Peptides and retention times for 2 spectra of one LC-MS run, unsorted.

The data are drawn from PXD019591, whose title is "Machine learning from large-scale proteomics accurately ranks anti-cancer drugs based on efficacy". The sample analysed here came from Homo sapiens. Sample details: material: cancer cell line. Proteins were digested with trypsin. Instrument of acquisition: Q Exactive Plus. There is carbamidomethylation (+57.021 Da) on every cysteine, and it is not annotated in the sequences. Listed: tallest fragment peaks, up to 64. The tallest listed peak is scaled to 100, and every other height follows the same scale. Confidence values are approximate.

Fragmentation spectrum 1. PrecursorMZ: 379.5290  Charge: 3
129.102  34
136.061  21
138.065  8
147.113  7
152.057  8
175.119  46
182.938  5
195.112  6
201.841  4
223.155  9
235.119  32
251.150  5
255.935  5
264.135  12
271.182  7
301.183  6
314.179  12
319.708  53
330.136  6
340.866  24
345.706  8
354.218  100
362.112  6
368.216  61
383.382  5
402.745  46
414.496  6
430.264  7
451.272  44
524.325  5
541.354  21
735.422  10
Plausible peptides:
* HPPS[+79.9663]PPLRR: near certain, 99%
Peak assignments:
129.102  34 = ?
136.061  21 = ?
138.065  8 = ?
147.113  7 = ?
152.057  8 = ?
175.119  46 = y1
182.938  5 = ?
195.112  6 = int. PP
201.841  4 = ?
223.155  9 = ?
235.119  32 = b2
251.150  5 = ?
255.935  5 = ?
264.135  12 = ?
271.182  7 = y4^2
301.183  6 = ?
314.179  12 = ?
319.708  53 = y5^2
330.136  6 = ?
340.866  24 = ?
345.706  8 = ?
354.218  100 = y6-98^2
362.112  6 = int. PPS[+79.9663]
368.216  61 = ?
383.382  5 = ?
402.745  46 = y7-98^2
414.496  6 = ?
430.264  7 = ?
451.272  44 = y8-98^2
524.325  5 = y4-17
541.354  21 = y4
735.422  10 = ?
Recorded at 26.4 min

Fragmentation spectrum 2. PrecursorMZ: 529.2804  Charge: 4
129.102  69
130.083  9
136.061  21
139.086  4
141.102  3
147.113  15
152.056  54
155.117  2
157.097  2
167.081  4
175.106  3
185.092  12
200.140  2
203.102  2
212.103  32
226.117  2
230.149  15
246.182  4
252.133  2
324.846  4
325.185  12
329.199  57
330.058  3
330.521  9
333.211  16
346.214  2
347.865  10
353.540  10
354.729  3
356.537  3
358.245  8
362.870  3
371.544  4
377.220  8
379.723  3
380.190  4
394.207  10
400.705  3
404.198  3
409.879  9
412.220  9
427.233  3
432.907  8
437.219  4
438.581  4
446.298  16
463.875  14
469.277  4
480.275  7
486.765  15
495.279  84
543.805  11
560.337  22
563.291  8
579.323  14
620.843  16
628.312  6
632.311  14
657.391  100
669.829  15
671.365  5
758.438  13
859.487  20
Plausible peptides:
* KTKPPRPDS[+79.9663]PATTPNISVK: near certain, 99%
Peak assignments:
129.102  69 = y1-18
130.083  9 = ?
136.061  21 = ?
139.086  4 = ?
141.102  3 = ?
147.113  15 = y1
152.056  54 = ?
155.117  2 = ?
157.097  2 = ?
167.081  4 = ?
175.106  3 = int. TT-28
185.092  12 = int. TT-18
200.140  2 = ?
203.102  2 = int. TT
212.103  32 = int. PN
226.117  2 = ?
230.149  15 = b2
246.182  4 = y2
252.133  2 = ?
324.846  4 = ?
325.185  12 = int. PNI
329.199  57 = y6^2
330.058  3 = ?
330.521  9 = ?
333.211  16 = y3
346.214  2 = b6-17^2
347.865  10 = ?
353.540  10 = ?
354.729  3 = b6^2
356.537  3 = ?
358.245  8 = b3
362.870  3 = ?
371.544  4 = ?
377.220  8 = ?
379.723  3 = y7^2
380.190  4 = ?
394.207  10 = ?
400.705  3 = ?
404.198  3 = ?
409.879  9 = ?
412.220  9 = int. PNIS
427.233  3 = ?
432.907  8 = ?
437.219  4 = ?
438.581  4 = ?
446.298  16 = y4
463.875  14 = ?
469.277  4 = ?
480.275  7 = ?
486.765  15 = ?
495.279  84 = b9-98^2
543.805  11 = b10-98^2
560.337  22 = y5
563.291  8 = int. PPRPD
579.323  14 = b11-98^2
620.843  16 = ?
628.312  6 = b11^2
632.311  14 = ?
657.391  100 = y6
669.829  15 = b12-18^2
671.365  5 = ?
758.438  13 = y7
859.487  20 = y8
Recorded at 32.6 min